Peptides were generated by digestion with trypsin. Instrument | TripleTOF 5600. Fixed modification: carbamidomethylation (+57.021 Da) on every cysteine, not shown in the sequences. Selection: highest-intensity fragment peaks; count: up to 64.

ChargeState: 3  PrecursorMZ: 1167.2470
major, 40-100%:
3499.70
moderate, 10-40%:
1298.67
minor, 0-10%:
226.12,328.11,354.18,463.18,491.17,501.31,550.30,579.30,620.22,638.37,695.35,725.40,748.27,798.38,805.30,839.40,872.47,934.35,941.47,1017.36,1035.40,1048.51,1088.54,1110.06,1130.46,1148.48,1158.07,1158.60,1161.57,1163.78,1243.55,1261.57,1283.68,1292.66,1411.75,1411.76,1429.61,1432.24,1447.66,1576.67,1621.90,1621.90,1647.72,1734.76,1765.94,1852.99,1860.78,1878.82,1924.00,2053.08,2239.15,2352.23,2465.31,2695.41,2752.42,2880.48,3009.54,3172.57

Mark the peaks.
b3 (328.11); a4 (463.18); b4 (491.17); y5 (501.31); b5 (620.22); y6 (638.37); y7 (725.40); b6 (748.27); b7 (805.30); y8 (872.47); b8 (934.35); b9 (1035.40); y10 (1088.54); b10-H2O (1130.46); b10 (1148.48); precursor-NH3+++ (1161.57); b11-H2O (1243.55); b11 (1261.57); y24++ (1283.68); y12 (1298.67); y13 (1411.76); b12-H2O (1429.61); y27-NH3++ (1432.24); b12 (1447.66); b13 (1576.67); y15 (1621.90); b14 (1647.72); b15 (1734.76); y17 (1765.94); y18 (1852.99); b17-H2O (1860.78); b17 (1878.82); y19 (1924.00); y20 (2053.08); y21 (2239.15); y22 (2352.23); y23 (2465.31); y25 (2695.41); y26 (2752.42); y27 (2880.48); y28 (3009.54); y29 (3172.57); precursor (3499.70)

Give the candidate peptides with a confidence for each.
DPDYEQGETLLWEASGSPLIPLSEFSHPSVAK [high, 85%]

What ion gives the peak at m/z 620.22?
The peak at m/z 620.22 is the ion b5, which here means the first 5 residues (DPDYE), charge 1+.

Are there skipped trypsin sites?
Zero.

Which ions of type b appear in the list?
b3, b4, b5, b6, b7, b8, b9, b10, b11, b12, b13, b14, b15 and b17.

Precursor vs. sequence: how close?
Theory gives m/z 1167.2350; the error is then +10.3 ppm.